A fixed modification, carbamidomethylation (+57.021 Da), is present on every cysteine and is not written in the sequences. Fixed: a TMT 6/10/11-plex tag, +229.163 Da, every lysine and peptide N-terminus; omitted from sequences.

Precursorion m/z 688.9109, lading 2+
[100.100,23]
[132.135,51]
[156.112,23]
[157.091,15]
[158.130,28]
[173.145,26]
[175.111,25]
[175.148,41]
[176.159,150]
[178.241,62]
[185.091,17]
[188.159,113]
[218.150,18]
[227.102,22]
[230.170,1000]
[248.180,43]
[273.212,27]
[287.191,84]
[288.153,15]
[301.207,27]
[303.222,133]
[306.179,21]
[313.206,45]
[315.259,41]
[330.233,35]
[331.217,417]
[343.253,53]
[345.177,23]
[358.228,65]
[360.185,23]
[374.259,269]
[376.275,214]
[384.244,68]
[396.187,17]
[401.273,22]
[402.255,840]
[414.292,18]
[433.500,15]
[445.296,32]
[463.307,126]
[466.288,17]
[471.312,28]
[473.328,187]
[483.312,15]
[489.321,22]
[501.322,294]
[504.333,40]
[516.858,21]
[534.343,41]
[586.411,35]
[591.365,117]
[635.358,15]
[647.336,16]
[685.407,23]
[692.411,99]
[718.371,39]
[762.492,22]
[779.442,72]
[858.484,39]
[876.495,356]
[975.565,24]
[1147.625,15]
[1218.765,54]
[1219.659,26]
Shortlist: {"TAVPSTGASK": "almost certain"}
Modified residues: only the fixed ones
Elemental formula: C54[13C]8H107N13[15N]2O19
Monoisotopic mass: 1375.8077 Da
Precursor mass error: -0.3 ppm
Backbone bonds with an ion: 9 of 9
Termini: one end was not made by the enzyme
Residues the ladder does not order: none
Annotated peaks:
  185.091 int(PS)
  230.170 whole tag
  303.222 a1
  331.217 b1
  374.259 a2
  376.275 y1
  384.244 b2-H2O
  402.255 b2
  445.296 y2-H2O
  463.307 y2
  473.328 a3
  483.312 b3-H2O
  501.322 b3
  534.343 y3
  591.365 y4
  685.407 b5
  692.411 y5
  779.442 y6
  858.484 y7-H2O
  876.495 y7
  975.565 y8

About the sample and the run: The sample material stems from Homo sapiens. The proteins underwent trypsin digestion. Data acquired on Q Exactive.